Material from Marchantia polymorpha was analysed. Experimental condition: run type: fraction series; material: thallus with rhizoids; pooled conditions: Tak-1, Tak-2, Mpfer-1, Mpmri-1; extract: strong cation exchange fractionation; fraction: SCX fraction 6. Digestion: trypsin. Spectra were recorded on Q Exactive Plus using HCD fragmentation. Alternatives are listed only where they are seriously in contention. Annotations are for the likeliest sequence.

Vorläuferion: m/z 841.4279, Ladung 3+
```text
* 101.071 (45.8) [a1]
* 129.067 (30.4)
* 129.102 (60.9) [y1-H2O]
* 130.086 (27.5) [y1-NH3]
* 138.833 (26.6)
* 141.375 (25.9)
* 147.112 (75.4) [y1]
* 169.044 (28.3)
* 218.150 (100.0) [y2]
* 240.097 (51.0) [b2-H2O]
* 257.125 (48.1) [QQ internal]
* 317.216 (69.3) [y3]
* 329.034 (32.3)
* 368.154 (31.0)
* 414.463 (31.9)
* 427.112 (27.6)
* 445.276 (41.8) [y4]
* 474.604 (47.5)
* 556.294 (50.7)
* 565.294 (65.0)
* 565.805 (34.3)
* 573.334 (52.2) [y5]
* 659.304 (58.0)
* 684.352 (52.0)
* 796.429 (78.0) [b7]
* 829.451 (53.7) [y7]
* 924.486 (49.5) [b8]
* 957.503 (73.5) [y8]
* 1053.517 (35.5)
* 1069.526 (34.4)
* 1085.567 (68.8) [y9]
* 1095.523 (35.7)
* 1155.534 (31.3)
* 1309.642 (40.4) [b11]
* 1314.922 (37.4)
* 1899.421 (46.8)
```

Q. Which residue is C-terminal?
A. Lysine [K].

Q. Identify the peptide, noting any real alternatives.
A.
  QERPSVVQEQQQQQQQQQVAK (confidence 0.99)

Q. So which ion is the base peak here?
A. m/z 218.150 represents y2, namely the last 2 residues (AK), charge 1+.

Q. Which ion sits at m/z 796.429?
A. The peak at m/z 796.429 comes from b7, that is, the first 7 residues (QERPSVV), charge 1+.

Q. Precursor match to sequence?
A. The calculated value is m/z 841.4284, and the resulting error is -0.6 ppm.